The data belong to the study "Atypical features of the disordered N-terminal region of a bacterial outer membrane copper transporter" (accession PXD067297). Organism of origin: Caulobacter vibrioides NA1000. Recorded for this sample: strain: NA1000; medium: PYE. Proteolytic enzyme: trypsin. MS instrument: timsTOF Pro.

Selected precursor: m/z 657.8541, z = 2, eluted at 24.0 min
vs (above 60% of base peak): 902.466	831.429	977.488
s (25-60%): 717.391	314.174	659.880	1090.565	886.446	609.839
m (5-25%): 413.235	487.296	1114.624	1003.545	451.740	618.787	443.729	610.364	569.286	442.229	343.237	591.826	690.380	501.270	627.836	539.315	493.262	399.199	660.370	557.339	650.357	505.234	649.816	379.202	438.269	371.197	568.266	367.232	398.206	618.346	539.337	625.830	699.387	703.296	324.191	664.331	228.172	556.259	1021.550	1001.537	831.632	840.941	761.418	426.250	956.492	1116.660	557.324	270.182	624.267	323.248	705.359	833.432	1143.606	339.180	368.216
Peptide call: AELVANTEAAVAR (confidence 99%)
Chemical formula: C55H95N17O20
Intensity explained: 36%
Taxon: Caulobacter vibrioides
Order not fixed by the main ion series: A1-E2, T7-E8, A9-R13
Peak identities: 314.174 = b3, 413.235 = b4, 451.740 = y9²⁺, 487.296 = y5, 501.270 = y10²⁺, 699.387 = y7-H2O, 717.391 = y7, 831.429 = y8, 902.466 = y9, 1001.537 = y10, 1114.624 = y11